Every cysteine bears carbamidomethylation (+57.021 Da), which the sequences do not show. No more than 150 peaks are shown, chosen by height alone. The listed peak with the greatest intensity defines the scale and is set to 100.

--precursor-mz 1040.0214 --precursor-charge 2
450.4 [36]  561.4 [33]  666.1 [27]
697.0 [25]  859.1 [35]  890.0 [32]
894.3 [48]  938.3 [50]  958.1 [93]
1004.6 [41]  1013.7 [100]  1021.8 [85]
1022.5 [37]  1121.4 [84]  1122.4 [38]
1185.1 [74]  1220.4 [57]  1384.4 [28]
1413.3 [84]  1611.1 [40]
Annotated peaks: b9 at 958.1, y10 at 1121.4, y11 at 1220.4, y8 at 894.3, y10 13C at 1122.4, b8 at 859.1, y10++ at 561.4, y6 at 666.1
Shortlist: {"[Acetyl]-SSSLLTDLVNLDLSESTDK": "90%"}
PTMs: acetylation on the N-terminus
Chemical formula: C87H147N21O37
Monoisotopic mass: 2078.0267 Da
Mass error: +0.8 ppm
Share of listed intensity explained: 40%
Backbone bonds with an ion: 4 of 18
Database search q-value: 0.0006
Taxon: Oryza sativa
Precursor neutral mass: 2078.028 Da

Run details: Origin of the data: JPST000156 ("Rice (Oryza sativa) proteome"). Origin (species): Oryza sativa. Recorded for this sample: material: undifferentiated cultured cells; extract: tryptic digest. The proteins had been digested by trypsin. The spectra were recorded on LTQ Orbitrap. Fragment masses are of low resolution, good to about 0.5 m/z.